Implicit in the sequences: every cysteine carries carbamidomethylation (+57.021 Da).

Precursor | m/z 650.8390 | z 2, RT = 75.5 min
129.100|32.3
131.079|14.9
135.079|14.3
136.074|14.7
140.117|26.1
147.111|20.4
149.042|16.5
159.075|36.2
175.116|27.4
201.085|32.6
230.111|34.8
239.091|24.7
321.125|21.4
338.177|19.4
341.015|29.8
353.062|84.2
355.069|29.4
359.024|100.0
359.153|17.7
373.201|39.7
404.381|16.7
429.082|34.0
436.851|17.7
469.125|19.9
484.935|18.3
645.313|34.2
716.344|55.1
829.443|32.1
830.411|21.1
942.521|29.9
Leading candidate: SAAELLASANPEK
Reliability: very strong
Share of listed intensity explained: 38% | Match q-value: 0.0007 | Residues whose order the peaks leave open: S1-A2, S8-N10, P11-E12
Peak assignments: {"129.10": "y_1-H2O", "131.08": "a_2", "147.11": "y_1", "159.08": "b_2", "230.11": "b_3", "359.15": "b_4", "373.20": "y_3", "645.31": "y_6", "716.34": "y_7", "829.44": "y_8", "942.52": "y_9"}

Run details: Recorded for this sample: organism: Nicotiana benthamiana. The digestion used trypsin. Acquisition: HCD on Orbitrap Exploris 480.